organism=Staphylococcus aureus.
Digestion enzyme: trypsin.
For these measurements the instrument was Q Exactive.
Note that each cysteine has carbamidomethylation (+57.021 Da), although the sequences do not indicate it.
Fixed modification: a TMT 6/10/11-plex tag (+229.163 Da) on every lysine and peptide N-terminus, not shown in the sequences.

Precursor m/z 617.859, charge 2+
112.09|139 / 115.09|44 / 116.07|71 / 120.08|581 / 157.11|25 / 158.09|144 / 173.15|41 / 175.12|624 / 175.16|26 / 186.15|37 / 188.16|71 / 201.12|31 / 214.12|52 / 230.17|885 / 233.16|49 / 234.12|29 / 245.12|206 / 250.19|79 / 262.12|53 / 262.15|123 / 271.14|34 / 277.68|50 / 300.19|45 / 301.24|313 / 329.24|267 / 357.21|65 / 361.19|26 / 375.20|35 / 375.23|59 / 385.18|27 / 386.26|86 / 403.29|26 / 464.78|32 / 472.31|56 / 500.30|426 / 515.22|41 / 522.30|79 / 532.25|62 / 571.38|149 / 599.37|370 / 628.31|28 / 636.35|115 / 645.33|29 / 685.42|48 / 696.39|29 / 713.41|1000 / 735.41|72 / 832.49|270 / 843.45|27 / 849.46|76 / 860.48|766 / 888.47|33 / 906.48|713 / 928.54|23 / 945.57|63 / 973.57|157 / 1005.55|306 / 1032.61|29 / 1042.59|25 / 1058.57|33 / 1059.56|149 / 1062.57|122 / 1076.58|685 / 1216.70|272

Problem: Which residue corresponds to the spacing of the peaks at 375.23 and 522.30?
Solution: For a gap of 147.07, the match is phenylalanine (F), with residue mass 147.07.

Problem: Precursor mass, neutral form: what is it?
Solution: It comes to 1233.703 Da, via (m/z − 1.00728) × 2.

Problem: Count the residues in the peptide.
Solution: 9 residues long.

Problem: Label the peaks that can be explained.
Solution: {"y1": 175.12, "y2": 262.15, "y3": 375.23, "y4": 522.30, "y5": 636.35, "y6": 735.41, "y7": 849.46, "y8": 906.48, "b1": 329.24, "b2": 386.26, "b3": 500.30, "b4": 599.37, "b5": 713.41, "b6": 860.48, "b7": 973.57, "y1-H2O": 157.11, "y1-NH3": 158.09, "y2-NH3": 245.12, "y8-H2O": 888.47, "b5-NH3": 696.39, "b6-NH3": 843.45, "b8-H2O": 1042.59, "a1": 301.24, "a3": 472.31, "a4": 571.38, "a5": 685.42, "a6": 832.49, "a7": 945.57, "IS internal": 201.12, "NV internal": 214.12, "NF-CO internal": 234.12, "NF internal": 262.12, "GNV internal": 271.14, "VNF internal": 361.19, "NFI internal": 375.20, "GNVN internal": 385.18, "R-NH3 immonium": 112.09, "F immonium": 120.08, "intact tag": 230.17}

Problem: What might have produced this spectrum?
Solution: VGNVNFISR
Chance of being right: 0.99

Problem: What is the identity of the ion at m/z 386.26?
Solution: Identity of m/z 386.26: b2 - the first 2 residues (VG), charge 1+.